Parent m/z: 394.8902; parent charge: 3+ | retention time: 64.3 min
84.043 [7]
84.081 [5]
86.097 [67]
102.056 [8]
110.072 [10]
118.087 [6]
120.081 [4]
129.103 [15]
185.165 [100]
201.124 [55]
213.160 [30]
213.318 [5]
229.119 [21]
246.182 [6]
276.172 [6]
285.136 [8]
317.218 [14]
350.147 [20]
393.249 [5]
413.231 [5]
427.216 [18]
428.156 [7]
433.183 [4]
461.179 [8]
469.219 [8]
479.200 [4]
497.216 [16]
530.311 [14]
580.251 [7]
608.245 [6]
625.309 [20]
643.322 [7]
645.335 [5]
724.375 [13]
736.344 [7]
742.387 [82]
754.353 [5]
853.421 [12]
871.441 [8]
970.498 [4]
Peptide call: VLVEPDHFKV
Chance of being right: 0.99
Other contenders: n/a
Chemical formula: C56H87N13O15; Calculated mass: 1181.6445 Da; Error: +3.6 ppm; Neutral mass: 1181.649 Da
Annotation:
84.043 [7] [imm E-H2O]
84.081 [5] [imm K-NH3]
86.097 [67] [imm L/I]
102.056 [8] [imm E]
110.072 [10] [imm H]
118.087 [6] [y1]
120.081 [4] [imm F]
129.103 [15] [?]
185.165 [100] [a2]
201.124 [55] [VE-CO internal]
213.160 [30] [b2]
213.318 [5] [?]
229.119 [21] [VE internal]
246.182 [6] [y2]
276.172 [6] [FK internal]
285.136 [8] [HF internal]
317.218 [14] [?]
350.147 [20] [PDH internal]
393.249 [5] [y3]
413.231 [5] [HFK internal]
427.216 [18] [y7-H2O^2]
428.156 [7] [?]
433.183 [4] [?]
461.179 [8] [?]
469.219 [8] [?]
479.200 [4] [?]
497.216 [16] [PDHF internal]
530.311 [14] [y4]
580.251 [7] [?]
608.245 [6] [?]
625.309 [20] [PDHFK internal]
643.322 [7] [?]
645.335 [5] [y5]
724.375 [13] [y6-H2O]
736.344 [7] [?]
742.387 [82] [y6]
754.353 [5] [?]
853.421 [12] [y7-H2O]
871.441 [8] [y7]
970.498 [4] [y8]

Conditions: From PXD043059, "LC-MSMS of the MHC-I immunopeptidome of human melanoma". Organism of origin: Homo sapiens. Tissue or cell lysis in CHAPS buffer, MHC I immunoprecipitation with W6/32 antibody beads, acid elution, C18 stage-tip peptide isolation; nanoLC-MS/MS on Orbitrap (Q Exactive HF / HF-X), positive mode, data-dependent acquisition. Sample details: extract: MHC class I immunoprecipitated peptides. The peptides went into the measurement without being digested by a protease.